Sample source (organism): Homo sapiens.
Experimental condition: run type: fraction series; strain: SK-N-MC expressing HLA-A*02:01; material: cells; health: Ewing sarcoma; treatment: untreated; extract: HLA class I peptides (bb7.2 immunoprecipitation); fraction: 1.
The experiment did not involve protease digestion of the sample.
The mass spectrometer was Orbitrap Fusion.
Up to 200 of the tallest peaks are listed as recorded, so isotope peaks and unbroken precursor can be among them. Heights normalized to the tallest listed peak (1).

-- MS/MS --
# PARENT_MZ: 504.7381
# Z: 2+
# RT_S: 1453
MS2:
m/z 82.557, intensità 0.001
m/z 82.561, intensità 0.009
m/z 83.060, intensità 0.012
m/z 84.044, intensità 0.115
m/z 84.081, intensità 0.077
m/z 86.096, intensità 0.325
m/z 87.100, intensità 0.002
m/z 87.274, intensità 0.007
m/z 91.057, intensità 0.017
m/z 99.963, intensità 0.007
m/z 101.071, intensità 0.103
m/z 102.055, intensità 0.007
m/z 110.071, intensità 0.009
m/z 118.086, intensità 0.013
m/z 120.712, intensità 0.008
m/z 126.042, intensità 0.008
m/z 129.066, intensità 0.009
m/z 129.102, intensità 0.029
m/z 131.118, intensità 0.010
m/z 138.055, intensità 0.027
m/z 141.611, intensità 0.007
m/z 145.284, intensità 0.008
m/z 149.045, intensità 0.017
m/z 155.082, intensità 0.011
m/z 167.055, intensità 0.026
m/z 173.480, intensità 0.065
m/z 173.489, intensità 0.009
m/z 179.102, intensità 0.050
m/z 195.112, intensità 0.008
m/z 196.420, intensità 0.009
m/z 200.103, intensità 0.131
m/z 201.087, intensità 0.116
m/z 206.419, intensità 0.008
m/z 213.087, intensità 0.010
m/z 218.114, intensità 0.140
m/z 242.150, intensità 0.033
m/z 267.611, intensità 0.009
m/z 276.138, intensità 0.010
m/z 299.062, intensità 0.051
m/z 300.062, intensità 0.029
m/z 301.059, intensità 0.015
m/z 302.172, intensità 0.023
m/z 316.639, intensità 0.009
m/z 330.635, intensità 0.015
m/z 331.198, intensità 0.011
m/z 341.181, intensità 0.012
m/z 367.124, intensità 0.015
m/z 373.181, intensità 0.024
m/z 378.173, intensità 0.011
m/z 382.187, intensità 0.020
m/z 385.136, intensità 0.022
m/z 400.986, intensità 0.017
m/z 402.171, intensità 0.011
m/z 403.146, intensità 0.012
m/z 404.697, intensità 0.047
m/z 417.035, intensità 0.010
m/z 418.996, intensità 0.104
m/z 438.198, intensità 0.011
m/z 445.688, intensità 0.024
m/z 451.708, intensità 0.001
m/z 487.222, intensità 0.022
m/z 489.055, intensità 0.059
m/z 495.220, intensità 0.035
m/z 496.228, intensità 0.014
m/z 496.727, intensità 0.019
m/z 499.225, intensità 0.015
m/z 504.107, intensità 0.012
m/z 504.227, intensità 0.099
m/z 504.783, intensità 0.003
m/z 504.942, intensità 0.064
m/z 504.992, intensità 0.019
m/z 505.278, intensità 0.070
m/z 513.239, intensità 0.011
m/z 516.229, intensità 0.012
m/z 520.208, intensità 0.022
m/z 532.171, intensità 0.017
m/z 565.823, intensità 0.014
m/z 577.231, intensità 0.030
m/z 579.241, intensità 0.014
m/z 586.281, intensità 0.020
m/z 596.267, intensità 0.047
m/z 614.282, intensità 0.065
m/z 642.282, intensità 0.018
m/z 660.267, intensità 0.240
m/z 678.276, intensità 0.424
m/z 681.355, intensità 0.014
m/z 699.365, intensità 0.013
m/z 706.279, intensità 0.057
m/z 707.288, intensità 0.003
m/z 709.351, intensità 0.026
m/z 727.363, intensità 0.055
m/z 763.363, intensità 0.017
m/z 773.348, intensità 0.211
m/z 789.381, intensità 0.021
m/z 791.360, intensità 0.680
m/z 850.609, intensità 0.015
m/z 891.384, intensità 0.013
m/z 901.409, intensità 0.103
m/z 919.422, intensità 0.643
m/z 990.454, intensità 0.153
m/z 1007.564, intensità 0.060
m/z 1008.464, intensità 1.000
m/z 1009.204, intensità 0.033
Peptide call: KM(ox)EDGTLQA
Posterior probability: 99%
Modified residues: oxidation on M2
Calculated mass: 1007.4594 Da
Precursor mass error: +2.3 ppm
Explained intensity: 72%
Cleavages seen: 6 of 8
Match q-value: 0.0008
From protein: DNA polymerase subunit gamma-1 (POLG, P54098)
Residues: 773-781
Organism: Homo sapiens
Neutral mass: 1007.462 Da
Residues whose order the peaks leave open: K1-M2, E3-D4
Identified fragments:
m/z 218.114: y2
m/z 331.198: y3
m/z 276.138: b2
m/z 520.208: b4
m/z 577.231: b5
m/z 678.276: b6
m/z 791.360: b7
m/z 919.422: b8
m/z 200.103: y2-H2O
m/z 201.087: y2-NH3
m/z 586.281: y6-H2O
m/z 341.181: b3-CH4SO
m/z 614.282: b6-CH4SO
m/z 660.267: b6-H2O
m/z 330.635: b6-H2O²⁺
m/z 727.363: b7-CH4SO
m/z 773.348: b7-H2O
m/z 901.409: b8-H2O
m/z 763.363: a7
m/z 1008.464: p
m/z 242.150: internal LQ
m/z 403.146: internal EDGT
m/z 84.044: immonium E-H2O
m/z 84.081: immonium K-NH3
m/z 86.096: immonium L/I
m/z 101.071: immonium Q
m/z 102.055: immonium E
m/z 87.100: immonium L/I M+1